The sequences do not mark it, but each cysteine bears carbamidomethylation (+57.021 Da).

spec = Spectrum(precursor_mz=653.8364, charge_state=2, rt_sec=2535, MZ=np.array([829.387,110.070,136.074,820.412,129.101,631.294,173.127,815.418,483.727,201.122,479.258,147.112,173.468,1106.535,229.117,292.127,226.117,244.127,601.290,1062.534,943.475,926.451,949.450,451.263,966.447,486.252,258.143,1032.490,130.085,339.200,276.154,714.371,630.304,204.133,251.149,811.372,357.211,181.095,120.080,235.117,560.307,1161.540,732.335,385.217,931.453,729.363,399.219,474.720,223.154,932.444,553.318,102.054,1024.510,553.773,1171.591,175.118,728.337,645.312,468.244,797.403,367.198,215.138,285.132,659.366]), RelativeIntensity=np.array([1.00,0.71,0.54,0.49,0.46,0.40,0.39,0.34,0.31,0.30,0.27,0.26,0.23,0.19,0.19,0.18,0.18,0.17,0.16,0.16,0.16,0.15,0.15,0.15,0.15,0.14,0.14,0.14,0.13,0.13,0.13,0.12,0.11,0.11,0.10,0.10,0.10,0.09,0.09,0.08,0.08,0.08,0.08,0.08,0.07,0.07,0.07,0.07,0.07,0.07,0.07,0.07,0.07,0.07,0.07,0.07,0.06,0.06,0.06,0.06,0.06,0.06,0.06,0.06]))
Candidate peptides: {"SLYQTISEHTK": "high, 99%"}
Error: +1.4 ppm
Bonds covered: 7 of 10
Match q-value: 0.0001
Observed mass: 1305.658 Da
Fragment annotation:
147.112	y1
385.217	y3
601.290	y5
714.371	y6
815.418	y7
943.475	y8
1106.535	y9
553.773	y9 2+
201.122	b2
129.101	y1-H2O
130.085	y1-NH3
797.403	y7-H2O
926.451	y8-NH3
173.127	a2
645.312	prec-NH3 2+
102.054	immonium E
110.070	immonium H
136.074	immonium Y

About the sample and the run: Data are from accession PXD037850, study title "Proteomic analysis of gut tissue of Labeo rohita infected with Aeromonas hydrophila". Sample from Labeo rohita. Sample conditions: material: intestine tissue; treatment: vehicle (PBS injection); time: 48 hours post infection. The protease used was trypsin. Acquired on Orbitrap Fusion with HCD.